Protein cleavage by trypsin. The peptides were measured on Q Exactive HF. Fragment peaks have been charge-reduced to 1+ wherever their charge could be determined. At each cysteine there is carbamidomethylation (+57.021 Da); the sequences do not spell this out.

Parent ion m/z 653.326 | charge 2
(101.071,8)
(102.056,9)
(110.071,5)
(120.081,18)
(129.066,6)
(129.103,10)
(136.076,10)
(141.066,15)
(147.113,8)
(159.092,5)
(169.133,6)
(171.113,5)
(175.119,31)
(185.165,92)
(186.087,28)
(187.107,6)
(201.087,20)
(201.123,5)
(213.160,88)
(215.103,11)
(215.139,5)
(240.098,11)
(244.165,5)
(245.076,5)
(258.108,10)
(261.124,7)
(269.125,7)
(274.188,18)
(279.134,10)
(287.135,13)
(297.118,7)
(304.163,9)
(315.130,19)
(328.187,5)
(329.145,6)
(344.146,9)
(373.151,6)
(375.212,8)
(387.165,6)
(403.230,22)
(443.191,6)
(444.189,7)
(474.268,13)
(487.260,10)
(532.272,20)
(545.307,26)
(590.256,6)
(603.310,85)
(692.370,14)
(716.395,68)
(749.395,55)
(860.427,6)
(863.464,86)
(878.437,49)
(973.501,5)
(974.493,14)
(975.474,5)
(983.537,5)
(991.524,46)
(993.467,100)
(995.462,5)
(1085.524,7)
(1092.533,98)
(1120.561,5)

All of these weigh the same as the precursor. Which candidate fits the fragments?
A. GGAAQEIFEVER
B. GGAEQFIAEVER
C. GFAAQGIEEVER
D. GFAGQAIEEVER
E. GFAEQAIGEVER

B, which is GGAEQFIAEVER. Ion types: b and y; matched: 6 for A, 13 for B, 4 for C, 6 for D and 4 for E.

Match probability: 0.99
Peak annotations:
- 101.071: imm(Q)
- 102.056: imm(E)
- 120.081: imm(F)
- 175.119: y_1
- 186.087: b_3
- 240.098: GAE-H2O internal
- 258.108: GAE internal
- 287.135: y_2-NH3
- 297.118: b_4-H2O
- 304.163: y_2
- 315.130: b_4
- 329.145: AEQ internal
- 403.230: y_3
- 443.191: b_5
- 487.260: y_8-H2O^2+
- 532.272: y_4
- 590.256: b_6
- 603.310: y_5
- 716.395: y_6
- 863.464: y_7
- 973.501: y_8-H2O
- 974.493: y_8-NH3
- 991.524: y_8
- 1120.561: y_9